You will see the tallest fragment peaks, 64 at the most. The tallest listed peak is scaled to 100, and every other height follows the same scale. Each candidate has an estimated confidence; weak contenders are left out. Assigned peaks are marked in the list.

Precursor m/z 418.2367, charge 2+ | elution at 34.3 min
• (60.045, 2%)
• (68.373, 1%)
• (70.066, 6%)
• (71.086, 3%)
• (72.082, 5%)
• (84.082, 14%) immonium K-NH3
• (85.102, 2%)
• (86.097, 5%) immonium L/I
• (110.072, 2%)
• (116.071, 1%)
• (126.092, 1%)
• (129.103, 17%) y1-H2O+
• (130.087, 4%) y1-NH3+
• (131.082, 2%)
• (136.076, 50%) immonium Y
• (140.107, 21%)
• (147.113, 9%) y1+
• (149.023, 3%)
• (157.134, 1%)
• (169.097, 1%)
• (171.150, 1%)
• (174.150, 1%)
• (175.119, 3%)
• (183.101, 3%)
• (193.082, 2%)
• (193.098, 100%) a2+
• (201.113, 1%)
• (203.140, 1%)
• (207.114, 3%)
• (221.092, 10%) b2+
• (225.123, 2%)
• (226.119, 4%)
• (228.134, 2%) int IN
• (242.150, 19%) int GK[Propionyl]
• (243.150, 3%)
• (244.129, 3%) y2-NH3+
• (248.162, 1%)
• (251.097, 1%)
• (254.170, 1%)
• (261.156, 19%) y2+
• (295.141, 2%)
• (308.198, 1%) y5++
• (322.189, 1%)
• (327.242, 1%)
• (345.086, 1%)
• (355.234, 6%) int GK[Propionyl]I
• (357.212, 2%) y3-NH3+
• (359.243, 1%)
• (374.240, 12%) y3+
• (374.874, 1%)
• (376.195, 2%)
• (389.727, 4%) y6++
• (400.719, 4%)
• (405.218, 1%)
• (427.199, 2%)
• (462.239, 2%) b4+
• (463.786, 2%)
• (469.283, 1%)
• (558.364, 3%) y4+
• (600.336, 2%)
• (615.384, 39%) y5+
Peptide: GYGK[Propionyl]INK [90%]
Formula: C38H62N10O11; Precursor error: -1.3 ppm; Bond coverage: 6 of 6; Source protein: Large ribosomal subunit protein uL30 (RPL7, P18124); Protein's organism: Homo sapiens; Precursor neutral mass: 834.459 Da

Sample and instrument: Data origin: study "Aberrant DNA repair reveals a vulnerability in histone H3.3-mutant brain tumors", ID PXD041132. Source species: Homo sapiens. Experimental condition: strain: U2OS; material: cells (histone gel bands from total extract). Proteolysis: trypsin. Instrument: Q Exactive HF (fragmentation by HCD).